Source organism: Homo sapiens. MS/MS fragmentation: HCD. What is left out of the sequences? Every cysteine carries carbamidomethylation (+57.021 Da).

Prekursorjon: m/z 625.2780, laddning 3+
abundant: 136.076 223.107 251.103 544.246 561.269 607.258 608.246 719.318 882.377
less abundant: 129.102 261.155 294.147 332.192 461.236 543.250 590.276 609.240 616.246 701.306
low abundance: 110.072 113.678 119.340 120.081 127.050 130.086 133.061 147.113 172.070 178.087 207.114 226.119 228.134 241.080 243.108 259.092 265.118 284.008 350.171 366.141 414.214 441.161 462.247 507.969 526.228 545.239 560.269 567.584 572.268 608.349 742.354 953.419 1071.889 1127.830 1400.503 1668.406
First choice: SYVQNGTGNAYEEEANK
Reliability: 99%
Formula: C78H116N22O32
Error: -0.2 ppm
Intensity explained: 55%
Protein match: CCR4-NOT transcription complex subunit 7 (CNOT7, Q9UIV1)
Residues: 267-283
Neutral mass: 1872.812 Da
Ion assignments: 147.113 [y1]; 261.155 [y2]; 332.192 [y3]; 461.236 [y4]; 590.276 [y5]; 719.318 [y6]; 882.377 [y7]; 953.419 [y8]; 251.103 [b2]; 350.171 [b3]; 129.102 [y1-18]; 130.086 [y1-17]; 572.268 [y5-18]; 701.306 [y6-18]; 223.107 [a2]; 172.070 [int(NG)]; 228.134 [int(VQ)]; 241.080 [int(EE-18)]; 243.108 [int(QN)]; 259.092 [int(EE)]; 136.076 [Imm-Y]